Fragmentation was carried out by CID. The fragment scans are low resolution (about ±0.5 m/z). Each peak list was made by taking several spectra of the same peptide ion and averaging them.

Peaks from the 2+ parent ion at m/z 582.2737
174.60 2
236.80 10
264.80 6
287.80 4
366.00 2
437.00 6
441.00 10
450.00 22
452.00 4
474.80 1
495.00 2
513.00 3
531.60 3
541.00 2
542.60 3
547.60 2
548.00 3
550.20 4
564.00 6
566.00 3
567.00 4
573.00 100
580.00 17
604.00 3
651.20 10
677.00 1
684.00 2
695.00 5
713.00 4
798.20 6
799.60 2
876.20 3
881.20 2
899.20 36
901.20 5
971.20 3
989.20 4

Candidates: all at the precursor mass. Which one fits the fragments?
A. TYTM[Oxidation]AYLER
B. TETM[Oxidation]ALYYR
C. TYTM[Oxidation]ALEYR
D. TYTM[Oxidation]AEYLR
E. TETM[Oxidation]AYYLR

The peptide is TYTM[Oxidation]AEYLR (D). Matched b and y ions by option: 10 for A, 3 for B, 10 for C, 13 for D and 6 for E.

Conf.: firm, 99%
Peak annotations:
ion	m/z
parent-H2O^2	573.00
y7	899.20
y7^2	450.00
y4	580.00
y7-H2O^2	441.00
a2	236.80
y5	651.20
y6	798.20
b2	264.80
b6-H2O	695.00
y2	287.80
b8	989.20
b6	713.00
b5-H2O	566.00
b8-H2O	971.20
b7	876.20
b4	513.00
y8^2	531.60
y7-H2O	881.20
b4-H2O	495.00
b3	366.00